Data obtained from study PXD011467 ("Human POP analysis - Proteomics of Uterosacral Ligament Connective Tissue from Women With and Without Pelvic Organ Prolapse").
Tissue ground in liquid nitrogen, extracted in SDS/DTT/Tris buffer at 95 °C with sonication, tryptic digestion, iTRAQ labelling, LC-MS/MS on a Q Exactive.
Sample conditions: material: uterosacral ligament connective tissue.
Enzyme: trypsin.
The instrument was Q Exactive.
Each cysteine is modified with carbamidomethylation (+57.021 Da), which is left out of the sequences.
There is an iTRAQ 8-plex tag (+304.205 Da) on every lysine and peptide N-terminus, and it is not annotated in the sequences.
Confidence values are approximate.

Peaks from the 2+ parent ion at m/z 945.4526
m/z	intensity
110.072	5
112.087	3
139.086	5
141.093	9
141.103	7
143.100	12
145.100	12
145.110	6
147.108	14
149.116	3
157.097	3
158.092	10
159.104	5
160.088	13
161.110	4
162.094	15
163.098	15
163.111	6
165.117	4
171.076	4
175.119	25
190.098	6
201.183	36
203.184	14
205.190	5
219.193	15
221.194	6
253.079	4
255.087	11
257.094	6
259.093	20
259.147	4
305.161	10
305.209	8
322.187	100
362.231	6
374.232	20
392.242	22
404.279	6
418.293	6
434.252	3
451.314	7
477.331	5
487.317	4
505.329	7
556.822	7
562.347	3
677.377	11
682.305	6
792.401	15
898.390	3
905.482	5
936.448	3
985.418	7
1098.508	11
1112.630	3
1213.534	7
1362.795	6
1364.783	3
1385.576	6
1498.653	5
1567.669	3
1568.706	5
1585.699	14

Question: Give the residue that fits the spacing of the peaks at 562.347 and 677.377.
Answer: With a residue mass of 115.027, aspartate (D) matches the gap of 115.030.

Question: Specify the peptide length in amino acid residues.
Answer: 15 amino acid residues.

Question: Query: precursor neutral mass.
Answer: Using (m/z − 1.00728) × 2, the mass is 1888.891 Da.

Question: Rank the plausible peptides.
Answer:
1) SLGDDISSETSGDFR (confident, 99%)

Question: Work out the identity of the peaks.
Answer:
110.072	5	unassigned
112.087	3	imm. R-NH3
139.086	5	unassigned
141.093	9	unassigned
141.103	7	unassigned
143.100	12	unassigned
145.100	12	unassigned
145.110	6	unassigned
147.108	14	unassigned
149.116	3	unassigned
157.097	3	unassigned
158.092	10	y1-NH3
159.104	5	unassigned
160.088	13	unassigned
161.110	4	unassigned
162.094	15	unassigned
163.098	15	unassigned
163.111	6	unassigned
165.117	4	unassigned
171.076	4	unassigned
175.119	25	y1
190.098	6	unassigned
201.183	36	unassigned
203.184	14	unassigned
205.190	5	unassigned
219.193	15	unassigned
221.194	6	unassigned
253.079	4	unassigned
255.087	11	unassigned
257.094	6	unassigned
259.093	20	unassigned
259.147	4	unassigned
305.161	10	y2-NH3
305.209	8	cleaved tag
322.187	100	y2
362.231	6	unassigned
374.232	20	unassigned
392.242	22	b1
404.279	6	unassigned
418.293	6	unassigned
434.252	3	unassigned
451.314	7	unassigned
477.331	5	a2
487.317	4	b2-H2O
505.329	7	b2
556.822	7	unassigned
562.347	3	b3
677.377	11	b4
682.305	6	y6
792.401	15	b5
898.390	3	y8
905.482	5	b6
936.448	3	prec-H2O 2+
985.418	7	y9
1098.508	11	y10
1112.630	3	unassigned
1213.534	7	y11
1362.795	6	unassigned
1364.783	3	unassigned
1385.576	6	y13
1498.653	5	y14
1567.669	3	unassigned
1568.706	5	b13
1585.699	14	unassigned